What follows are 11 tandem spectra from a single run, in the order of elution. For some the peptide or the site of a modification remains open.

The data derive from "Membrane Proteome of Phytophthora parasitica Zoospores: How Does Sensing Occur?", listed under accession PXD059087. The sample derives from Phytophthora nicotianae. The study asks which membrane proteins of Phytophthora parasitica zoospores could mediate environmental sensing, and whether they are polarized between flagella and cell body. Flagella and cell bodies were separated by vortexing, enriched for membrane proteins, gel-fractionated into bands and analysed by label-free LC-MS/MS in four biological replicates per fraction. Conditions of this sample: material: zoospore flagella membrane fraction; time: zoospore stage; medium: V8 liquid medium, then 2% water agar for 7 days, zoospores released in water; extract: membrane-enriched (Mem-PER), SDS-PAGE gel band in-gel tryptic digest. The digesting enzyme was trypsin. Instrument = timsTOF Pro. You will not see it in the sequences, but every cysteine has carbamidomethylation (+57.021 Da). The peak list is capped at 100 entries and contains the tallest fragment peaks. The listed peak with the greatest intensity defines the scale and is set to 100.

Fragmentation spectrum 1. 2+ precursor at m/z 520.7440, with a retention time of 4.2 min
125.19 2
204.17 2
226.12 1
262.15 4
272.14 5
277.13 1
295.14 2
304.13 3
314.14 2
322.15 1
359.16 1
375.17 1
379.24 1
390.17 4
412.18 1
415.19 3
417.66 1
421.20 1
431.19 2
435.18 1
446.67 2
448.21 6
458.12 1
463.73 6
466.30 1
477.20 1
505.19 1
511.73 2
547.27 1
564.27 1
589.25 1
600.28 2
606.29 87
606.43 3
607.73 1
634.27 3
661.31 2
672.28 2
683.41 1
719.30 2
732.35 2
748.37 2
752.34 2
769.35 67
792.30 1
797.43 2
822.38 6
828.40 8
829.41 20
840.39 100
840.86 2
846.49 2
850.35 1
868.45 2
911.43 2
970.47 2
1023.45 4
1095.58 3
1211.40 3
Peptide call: AEAYSAADSR
How sure: high
Mass error: +15.7 ppm | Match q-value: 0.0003 | Measured neutral mass: 1039.473 Da
Peak identities:
| m/z | ion |
|---|---|
| 262.15 | y2 |
| 448.21 | y4 |
| 606.29 | y6 |
| 769.35 | y7 |
| 840.39 | y8 |
| 435.18 | b4 |
| 359.16 | y3-H2O |
| 431.19 | y4-NH3 |
| 589.25 | y6-NH3 |
| 822.38 | y8-H2O |
| 412.18 | y8-NH3^2 |
| 511.73 | parent-H2O^2 |

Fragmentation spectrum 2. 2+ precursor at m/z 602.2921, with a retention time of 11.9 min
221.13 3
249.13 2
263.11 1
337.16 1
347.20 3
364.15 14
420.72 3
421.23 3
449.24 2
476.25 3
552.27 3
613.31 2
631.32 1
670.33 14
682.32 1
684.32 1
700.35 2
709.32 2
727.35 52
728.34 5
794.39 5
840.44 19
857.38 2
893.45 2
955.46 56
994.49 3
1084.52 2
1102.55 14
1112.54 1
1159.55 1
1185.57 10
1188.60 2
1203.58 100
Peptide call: TFDLGGHETAR
How sure: very high
Mass error: +1.4 ppm | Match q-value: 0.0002 | Measured neutral mass: 1202.570 Da
Peak identities:
| m/z | ion |
|---|---|
| 347.20 | y3 |
| 476.25 | y4 |
| 613.31 | y5 |
| 670.33 | y6 |
| 727.35 | y7 |
| 840.44 | y8 |
| 420.72 | y8^2 |
| 955.46 | y9 |
| 1102.55 | y10 |
| 249.13 | b2 |
| 364.15 | b3 |
| 728.34 | b7 |
| 857.38 | b8 |
| 1084.52 | y10-H2O |
| 221.13 | a2 |
| 700.35 | a7 |
| 1203.58 | parent |
| 263.11 | FD internal |

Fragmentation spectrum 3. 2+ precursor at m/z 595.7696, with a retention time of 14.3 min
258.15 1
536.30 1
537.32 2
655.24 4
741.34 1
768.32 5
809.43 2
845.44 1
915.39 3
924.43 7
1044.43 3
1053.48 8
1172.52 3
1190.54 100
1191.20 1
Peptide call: HEDASDLFEK
How sure: very high
Mass error: -0.4 ppm | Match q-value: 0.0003 | Measured neutral mass: 1189.525 Da
Peak identities:
| m/z | ion |
|---|---|
| 536.30 | y4 |
| 924.43 | y8 |
| 1053.48 | y9 |
| 655.24 | b6 |
| 768.32 | b7 |
| 915.39 | b8 |
| 1044.43 | b9 |
| 1190.54 | parent |

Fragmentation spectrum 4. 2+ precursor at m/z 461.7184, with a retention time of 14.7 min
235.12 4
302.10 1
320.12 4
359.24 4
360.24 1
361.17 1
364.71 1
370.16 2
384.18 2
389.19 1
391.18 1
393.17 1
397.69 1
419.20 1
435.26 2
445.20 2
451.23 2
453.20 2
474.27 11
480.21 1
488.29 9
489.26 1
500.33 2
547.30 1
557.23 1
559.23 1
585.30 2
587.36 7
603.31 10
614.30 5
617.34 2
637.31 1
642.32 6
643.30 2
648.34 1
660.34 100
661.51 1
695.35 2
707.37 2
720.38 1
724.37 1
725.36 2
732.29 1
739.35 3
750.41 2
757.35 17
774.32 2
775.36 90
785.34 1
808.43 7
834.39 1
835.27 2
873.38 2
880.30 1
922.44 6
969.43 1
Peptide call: FDGEDLAR
How sure: very high
Mass error: +3.3 ppm | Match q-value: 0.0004 | Measured neutral mass: 921.422 Da
Peak identities:
| m/z | ion |
|---|---|
| 359.24 | y3 |
| 474.27 | y4 |
| 603.31 | y5 |
| 660.34 | y6 |
| 775.36 | y7 |
| 320.12 | b3 |
| 585.30 | y5-H2O |
| 642.32 | y6-H2O |
| 643.30 | y6-NH3 |
| 757.35 | y7-H2O |
| 453.20 | parent-NH3^2 |

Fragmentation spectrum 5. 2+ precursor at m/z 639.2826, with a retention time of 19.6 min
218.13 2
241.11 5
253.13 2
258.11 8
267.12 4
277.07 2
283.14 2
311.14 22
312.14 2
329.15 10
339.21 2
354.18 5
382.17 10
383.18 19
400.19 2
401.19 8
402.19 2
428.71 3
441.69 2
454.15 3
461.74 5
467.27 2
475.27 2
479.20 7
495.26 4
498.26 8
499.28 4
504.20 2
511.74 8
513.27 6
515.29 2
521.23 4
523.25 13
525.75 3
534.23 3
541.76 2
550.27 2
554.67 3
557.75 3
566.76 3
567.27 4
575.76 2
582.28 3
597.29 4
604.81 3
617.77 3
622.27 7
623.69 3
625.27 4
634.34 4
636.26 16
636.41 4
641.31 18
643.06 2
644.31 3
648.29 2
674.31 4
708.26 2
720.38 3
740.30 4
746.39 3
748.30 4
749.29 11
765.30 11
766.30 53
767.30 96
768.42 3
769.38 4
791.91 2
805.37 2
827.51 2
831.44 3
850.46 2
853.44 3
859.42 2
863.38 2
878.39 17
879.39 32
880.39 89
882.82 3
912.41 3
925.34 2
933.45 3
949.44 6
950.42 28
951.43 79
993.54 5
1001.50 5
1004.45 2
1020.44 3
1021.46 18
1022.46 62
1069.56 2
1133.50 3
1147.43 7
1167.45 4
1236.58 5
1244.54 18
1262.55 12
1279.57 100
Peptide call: EQAALEDCWR
How sure: high
Mass error: +0.0 ppm | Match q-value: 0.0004 | Measured neutral mass: 1276.551 Da
Peak identities:
| m/z | ion |
|---|---|
| 521.23 | y3 |
| 636.26 | y4 |
| 765.30 | y5 |
| 878.39 | y6 |
| 949.44 | y7 |
| 258.11 | b2 |
| 329.15 | b3 |
| 400.19 | b4 |
| 513.27 | b5 |
| 504.20 | y3-NH3 |
| 311.14 | b3-H2O |
| 382.17 | b4-H2O |
| 495.26 | b5-H2O |

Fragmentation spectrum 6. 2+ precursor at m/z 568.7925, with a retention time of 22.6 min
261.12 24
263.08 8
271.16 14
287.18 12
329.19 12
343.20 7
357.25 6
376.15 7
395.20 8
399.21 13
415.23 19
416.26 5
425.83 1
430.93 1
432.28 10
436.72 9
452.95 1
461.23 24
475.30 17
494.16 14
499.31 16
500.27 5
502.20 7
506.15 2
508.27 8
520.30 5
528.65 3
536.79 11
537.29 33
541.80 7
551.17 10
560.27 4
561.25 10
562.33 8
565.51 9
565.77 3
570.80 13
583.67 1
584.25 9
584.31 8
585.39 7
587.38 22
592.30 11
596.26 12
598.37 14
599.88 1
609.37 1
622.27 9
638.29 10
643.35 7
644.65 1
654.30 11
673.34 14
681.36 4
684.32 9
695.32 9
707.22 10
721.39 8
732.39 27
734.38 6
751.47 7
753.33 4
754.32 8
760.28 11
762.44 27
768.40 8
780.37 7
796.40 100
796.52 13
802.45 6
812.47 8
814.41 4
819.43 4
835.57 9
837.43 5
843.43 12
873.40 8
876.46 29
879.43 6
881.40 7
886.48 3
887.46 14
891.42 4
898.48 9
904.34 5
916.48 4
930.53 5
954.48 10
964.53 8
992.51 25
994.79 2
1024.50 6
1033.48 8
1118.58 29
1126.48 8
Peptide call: LM(+15.99)DYVGLGPR
How sure: high
Mass error: +0.8 ppm | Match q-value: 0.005 | Measured neutral mass: 1135.570 Da
Peak identities:
| m/z | ion |
|---|---|
| 329.19 | y3 |
| 598.37 | y6 |
| 876.46 | y8 |
| 261.12 | b2 |
| 376.15 | b3 |
| 638.29 | b5 |
| 695.32 | b6 |
| 536.79 | parent-CH4SO^2 |
| 560.27 | parent-NH3^2 |

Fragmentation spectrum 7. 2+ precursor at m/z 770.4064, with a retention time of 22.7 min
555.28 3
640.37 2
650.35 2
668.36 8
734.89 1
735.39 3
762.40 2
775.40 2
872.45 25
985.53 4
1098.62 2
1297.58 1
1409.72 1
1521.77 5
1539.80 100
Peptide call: APDGTLIPAQSAVGDK
How sure: high
Mass error: +2.7 ppm | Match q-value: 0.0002 | Measured neutral mass: 1538.798 Da
Peak identities:
| m/z | ion |
|---|---|
| 775.40 | y8 |
| 872.45 | y9 |
| 985.53 | y10 |
| 1098.62 | y11 |
| 734.89 | y15^2 |
| 555.28 | b6 |
| 668.36 | b7 |
| 650.35 | b7-H2O |
| 640.37 | a7 |
| 1539.80 | parent |

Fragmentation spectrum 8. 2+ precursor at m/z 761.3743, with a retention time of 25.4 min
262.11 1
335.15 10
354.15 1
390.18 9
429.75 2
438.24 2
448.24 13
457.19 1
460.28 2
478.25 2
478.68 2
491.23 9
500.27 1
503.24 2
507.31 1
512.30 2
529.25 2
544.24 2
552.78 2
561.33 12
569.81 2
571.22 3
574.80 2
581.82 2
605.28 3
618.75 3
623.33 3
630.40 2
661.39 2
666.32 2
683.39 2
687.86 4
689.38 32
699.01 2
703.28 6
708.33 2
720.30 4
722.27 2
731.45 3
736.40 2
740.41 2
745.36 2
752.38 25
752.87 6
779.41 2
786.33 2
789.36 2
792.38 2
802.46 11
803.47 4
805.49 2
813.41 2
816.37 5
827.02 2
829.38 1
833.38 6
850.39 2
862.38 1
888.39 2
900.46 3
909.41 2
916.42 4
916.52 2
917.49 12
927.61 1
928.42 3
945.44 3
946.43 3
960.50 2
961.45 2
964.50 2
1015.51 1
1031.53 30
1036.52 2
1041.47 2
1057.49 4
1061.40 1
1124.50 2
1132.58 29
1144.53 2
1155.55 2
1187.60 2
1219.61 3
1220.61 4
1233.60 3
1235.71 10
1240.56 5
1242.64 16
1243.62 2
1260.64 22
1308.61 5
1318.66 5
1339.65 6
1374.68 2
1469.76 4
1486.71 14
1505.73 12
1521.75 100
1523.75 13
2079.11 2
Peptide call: FNQTNDIQLICR
How sure: very high
Mass error: -4.3 ppm | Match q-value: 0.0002 | Measured neutral mass: 1520.734 Da
Peak identities:
| m/z | ion |
|---|---|
| 335.15 | y2 |
| 448.24 | y3 |
| 561.33 | y4 |
| 689.38 | y5 |
| 802.46 | y6 |
| 917.49 | y7 |
| 1031.53 | y8 |
| 1132.58 | y9 |
| 1260.64 | y10 |
| 1374.68 | y11 |
| 687.86 | y11^2 |
| 262.11 | b2 |
| 390.18 | b3 |
| 491.23 | b4 |
| 720.30 | b6 |
| 833.38 | b7 |
| 961.45 | b8 |
| 1187.60 | b10 |
| 900.46 | y7-NH3 |
| 1242.64 | y10-H2O |
| 1243.62 | y10-NH3 |
| 703.28 | b6-NH3 |
| 1057.49 | b9-NH3 |
| 752.38 | parent-H2O^2 |
| 752.87 | parent-NH3^2 |
| 1521.75 | parent |

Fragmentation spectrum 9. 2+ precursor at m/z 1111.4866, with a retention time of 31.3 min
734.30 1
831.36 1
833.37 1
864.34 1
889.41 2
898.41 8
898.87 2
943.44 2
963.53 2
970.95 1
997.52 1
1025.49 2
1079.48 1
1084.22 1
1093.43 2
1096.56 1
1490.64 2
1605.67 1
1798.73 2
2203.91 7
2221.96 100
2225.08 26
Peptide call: M(+15.99)LDELDTDGSGEIEYDEFK
How sure: low
Measured neutral mass: 2220.959 Da
Peak identities:
| m/z | ion |
|---|---|
| 943.44 | y7 |
| 1093.43 | b10 |
| 1079.48 | parent-CH4SO^2 |

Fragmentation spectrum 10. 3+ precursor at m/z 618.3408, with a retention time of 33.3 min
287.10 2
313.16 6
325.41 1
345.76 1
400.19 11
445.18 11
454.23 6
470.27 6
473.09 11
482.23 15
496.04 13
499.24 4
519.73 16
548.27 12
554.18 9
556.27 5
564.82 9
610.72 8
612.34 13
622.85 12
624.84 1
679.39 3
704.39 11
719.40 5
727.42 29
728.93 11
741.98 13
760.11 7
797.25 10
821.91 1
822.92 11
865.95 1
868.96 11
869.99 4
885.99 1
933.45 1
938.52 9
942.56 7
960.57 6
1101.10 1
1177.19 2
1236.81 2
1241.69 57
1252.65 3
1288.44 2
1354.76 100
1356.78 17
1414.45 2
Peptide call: DGNLVINGQVIHVFTAR
How sure: high
Mass error: +2.7 ppm | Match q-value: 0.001 | Measured neutral mass: 1852.001 Da
Peak identities:
| m/z | ion |
|---|---|
| 942.56 | y8 |
| 1241.69 | y11 |
| 1354.76 | y12 |
| 727.42 | y13^2 |
| 287.10 | b3 |
| 400.19 | b4 |
| 612.34 | b6 |
| 482.23 | b5-NH3 |

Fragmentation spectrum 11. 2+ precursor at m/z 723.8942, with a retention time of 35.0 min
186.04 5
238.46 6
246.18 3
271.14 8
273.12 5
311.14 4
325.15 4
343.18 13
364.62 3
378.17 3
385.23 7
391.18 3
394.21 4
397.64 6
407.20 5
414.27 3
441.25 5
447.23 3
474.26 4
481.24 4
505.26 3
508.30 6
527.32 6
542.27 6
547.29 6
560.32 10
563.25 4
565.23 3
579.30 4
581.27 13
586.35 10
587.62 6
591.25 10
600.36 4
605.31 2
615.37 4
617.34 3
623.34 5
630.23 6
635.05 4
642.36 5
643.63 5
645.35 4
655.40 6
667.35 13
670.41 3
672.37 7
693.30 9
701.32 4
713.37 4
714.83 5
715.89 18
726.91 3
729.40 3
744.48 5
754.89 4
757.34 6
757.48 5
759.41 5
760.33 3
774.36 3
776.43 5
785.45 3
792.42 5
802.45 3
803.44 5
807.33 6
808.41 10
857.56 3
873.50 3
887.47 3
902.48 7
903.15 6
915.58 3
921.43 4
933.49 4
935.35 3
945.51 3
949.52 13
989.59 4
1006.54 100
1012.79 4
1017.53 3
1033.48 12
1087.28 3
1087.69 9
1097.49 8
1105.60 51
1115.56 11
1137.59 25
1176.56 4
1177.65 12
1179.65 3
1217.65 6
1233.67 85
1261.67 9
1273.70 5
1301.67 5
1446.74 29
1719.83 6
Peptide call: NVGAVGFELWQVK
How sure: very high
Mass error: +4.9 ppm | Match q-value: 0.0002 | Measured neutral mass: 1445.774 Da
Peak identities:
| m/z | ion |
|---|---|
| 246.18 | y2 |
| 560.32 | y4 |
| 802.45 | y6 |
| 949.52 | y7 |
| 1006.54 | y8 |
| 1105.60 | y9 |
| 1233.67 | y11 |
| 617.34 | y11^2 |
| 271.14 | b3 |
| 441.25 | b5 |
| 645.35 | b7 |
| 887.47 | b9 |
| 325.15 | b4-NH3 |
| 481.24 | b6-NH3 |
| 757.34 | b8-NH3 |